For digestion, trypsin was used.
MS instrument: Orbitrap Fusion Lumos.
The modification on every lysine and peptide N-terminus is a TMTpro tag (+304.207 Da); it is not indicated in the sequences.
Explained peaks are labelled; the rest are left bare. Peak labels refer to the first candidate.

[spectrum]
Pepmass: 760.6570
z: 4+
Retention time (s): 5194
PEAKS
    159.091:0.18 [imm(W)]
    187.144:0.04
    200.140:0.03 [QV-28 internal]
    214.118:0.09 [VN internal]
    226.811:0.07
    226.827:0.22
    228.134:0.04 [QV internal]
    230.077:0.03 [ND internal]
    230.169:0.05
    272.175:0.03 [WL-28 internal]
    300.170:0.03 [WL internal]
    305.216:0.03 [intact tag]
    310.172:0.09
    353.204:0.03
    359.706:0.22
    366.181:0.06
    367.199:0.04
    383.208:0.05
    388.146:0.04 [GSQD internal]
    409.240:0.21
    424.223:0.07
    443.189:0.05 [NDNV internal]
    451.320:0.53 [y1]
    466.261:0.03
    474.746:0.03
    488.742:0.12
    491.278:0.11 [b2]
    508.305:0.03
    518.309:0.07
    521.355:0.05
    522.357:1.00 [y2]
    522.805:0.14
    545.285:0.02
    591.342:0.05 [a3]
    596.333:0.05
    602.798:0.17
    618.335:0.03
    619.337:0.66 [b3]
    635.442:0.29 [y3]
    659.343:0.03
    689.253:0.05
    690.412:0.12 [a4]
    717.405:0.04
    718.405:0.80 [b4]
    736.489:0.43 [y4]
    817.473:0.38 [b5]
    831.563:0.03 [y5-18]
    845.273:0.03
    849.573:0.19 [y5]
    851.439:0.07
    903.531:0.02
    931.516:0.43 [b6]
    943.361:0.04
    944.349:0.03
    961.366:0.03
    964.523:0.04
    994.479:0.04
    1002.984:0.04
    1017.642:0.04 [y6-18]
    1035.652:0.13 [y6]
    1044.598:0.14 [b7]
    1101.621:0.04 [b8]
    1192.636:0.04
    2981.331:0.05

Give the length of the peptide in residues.
22 residues.

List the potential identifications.
GEQVVNIGSQDMNDNVWLTLAK 99%

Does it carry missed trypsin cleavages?
No missed sites.

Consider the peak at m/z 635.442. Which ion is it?
What appears at m/z 635.442 is y3, namely the last 3 residues (LAK), charge 1+.